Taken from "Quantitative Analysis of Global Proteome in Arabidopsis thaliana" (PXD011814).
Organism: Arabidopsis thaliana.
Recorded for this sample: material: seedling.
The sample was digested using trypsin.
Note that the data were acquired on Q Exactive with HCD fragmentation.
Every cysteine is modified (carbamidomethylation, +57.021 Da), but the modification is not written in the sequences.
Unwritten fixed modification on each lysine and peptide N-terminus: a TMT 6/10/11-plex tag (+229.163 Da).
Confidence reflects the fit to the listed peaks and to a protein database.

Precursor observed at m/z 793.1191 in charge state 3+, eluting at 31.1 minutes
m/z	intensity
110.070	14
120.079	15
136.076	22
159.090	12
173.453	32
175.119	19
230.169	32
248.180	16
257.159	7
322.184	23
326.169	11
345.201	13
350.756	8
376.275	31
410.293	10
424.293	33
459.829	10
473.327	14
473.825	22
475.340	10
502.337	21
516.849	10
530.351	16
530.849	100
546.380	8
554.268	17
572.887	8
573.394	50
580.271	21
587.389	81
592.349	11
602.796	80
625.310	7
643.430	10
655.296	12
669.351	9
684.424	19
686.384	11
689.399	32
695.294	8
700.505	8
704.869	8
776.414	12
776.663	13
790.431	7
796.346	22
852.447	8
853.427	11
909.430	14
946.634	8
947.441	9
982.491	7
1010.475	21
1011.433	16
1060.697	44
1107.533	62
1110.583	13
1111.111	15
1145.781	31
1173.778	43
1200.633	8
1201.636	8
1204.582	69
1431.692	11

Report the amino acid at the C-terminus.
Arginine, written R.

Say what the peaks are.
175.119 y1, 322.184 y2, 580.271 y4, 695.294 y5, 796.346 y6, 909.430 y7, 1010.475 y8, 1107.533 y9, 554.268 y9(2+), 1204.582 y10, 602.796 y10(2+), 1431.692 y13, 700.505 b2, 350.756 b2(2+), 424.293 b3(2+), 473.825 b4(2+), 502.337 b5(2+), 1060.697 b6, 530.849 b6(2+), 1173.778 b7, 587.389 b7(2+), 1145.781 a7, 120.079 F immonium, 230.169 whole tag

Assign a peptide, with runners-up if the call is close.
- KIFVGGLPPTLTDEEFR, 99%

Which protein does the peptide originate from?
Heterogeneous nuclear ribonucleoprotein 1 (RNP1, Q8W034), residues 111 to 127; it is shared, with other genes numbering 2.